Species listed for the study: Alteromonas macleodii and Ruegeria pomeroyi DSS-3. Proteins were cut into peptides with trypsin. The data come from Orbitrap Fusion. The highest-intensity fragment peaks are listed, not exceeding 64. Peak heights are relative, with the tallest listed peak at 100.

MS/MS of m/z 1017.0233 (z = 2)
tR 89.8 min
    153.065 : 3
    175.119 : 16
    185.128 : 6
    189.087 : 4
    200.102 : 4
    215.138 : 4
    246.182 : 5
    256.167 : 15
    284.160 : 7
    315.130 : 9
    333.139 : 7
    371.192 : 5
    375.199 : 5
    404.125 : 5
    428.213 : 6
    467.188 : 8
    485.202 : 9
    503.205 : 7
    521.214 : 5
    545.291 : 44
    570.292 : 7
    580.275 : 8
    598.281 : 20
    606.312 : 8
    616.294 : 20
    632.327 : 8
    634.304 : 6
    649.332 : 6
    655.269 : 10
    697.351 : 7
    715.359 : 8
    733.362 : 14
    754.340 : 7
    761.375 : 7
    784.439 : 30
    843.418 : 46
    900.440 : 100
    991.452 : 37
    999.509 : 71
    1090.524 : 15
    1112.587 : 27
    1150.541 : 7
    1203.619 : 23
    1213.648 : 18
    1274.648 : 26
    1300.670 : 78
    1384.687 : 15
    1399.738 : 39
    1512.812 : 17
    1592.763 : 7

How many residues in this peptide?
Residues: 21.

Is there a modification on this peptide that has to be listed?
Negative.

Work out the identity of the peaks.
y2 +VK 246.182 | y5 +PSD 545.291 | y6 +S 632.327 | y8 +PN 843.418 | y9 +G 900.440 | y10 +V 999.509 | y11 +I 1112.587 | y12 +T 1213.648 | y13 +S 1300.670 | y14 +V 1399.738 | y15 +L 1512.812 | b2 +ST 189.087 | b4 +GS 333.139 | b6 +ST 521.214 | b7 +L 634.304 | b8 +V 733.362 | b4-18 315.130 | b6-18 503.205 | b7-18 616.294 | b8-18 715.359 | b15-17 1384.687 | TL internal 215.138

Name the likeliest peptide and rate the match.
STGSSTLVSTIVGPNSPSDVK
Probability: 99%
Looks chimeric with: ALAAGC(cam)DVALVC(cam)NQTLAER/2 at m/z 1016.50, with y1 175.119 | b2 185.128 | b3 256.167 | y3 375.199 | y9 1090.524 | y10 1203.619 | y11 1274.648